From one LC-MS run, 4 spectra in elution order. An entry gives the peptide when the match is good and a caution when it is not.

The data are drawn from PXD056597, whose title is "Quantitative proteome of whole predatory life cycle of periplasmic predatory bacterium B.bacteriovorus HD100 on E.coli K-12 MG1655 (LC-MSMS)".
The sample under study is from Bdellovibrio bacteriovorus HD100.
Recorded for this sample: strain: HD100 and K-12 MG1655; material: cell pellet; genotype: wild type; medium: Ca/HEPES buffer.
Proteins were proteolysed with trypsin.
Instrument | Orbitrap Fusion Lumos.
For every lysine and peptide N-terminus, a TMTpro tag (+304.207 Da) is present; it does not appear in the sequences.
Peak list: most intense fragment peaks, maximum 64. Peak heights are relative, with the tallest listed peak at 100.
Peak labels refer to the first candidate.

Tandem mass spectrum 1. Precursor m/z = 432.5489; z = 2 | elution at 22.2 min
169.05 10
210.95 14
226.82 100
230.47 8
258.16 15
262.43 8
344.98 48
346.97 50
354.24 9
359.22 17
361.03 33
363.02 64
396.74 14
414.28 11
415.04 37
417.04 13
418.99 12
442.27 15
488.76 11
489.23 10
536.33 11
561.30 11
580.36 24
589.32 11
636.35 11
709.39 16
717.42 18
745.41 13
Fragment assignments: no ion series assigned
Candidate: unidentified

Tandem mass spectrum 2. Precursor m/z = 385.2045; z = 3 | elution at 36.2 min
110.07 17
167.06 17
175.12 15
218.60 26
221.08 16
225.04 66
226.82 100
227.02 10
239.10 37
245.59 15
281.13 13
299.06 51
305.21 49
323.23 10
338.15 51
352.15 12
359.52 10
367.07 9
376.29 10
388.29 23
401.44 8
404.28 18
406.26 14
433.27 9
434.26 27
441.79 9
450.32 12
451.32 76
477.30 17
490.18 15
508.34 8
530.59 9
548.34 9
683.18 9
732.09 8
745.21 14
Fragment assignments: no ion series assigned
Candidate: unidentified

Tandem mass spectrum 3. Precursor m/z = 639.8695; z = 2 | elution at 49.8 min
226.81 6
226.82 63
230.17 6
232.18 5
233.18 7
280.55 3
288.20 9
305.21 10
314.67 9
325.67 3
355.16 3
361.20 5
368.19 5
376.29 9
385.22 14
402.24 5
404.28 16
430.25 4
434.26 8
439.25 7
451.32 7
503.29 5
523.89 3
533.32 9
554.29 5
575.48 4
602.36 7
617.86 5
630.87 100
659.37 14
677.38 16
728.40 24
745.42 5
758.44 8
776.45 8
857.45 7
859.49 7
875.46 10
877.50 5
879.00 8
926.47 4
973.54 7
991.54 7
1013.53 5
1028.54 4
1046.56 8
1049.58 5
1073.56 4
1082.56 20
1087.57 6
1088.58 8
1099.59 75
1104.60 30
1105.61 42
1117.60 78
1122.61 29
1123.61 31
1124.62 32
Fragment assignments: y2 = 288.20, y4 = 402.24, y9 = 875.46, b1 = 404.28, b6 = 877.50, b8 = 991.54, b9 = 1104.60, y4-17 = 385.22, y9-18 = 857.45, b6-18 = 859.49, b8-18 = 973.54, a1 = 376.29, prec-18^2 = 630.87, tag ion = 305.21
Candidate: VSASLDGGLR, very low, 30% / none of these, moderate, 70%

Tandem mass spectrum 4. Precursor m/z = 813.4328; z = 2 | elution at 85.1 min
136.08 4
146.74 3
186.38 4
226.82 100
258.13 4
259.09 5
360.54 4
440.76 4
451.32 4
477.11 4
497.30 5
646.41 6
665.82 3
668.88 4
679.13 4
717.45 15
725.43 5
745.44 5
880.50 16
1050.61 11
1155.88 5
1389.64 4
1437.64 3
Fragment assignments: b3 = 646.41, b4 = 717.45, b5 = 880.50, b7 = 1050.61, imm. Y = 136.08
Candidate: VIEAYLGVEEAE, high, 85% / none of these, very low, 15%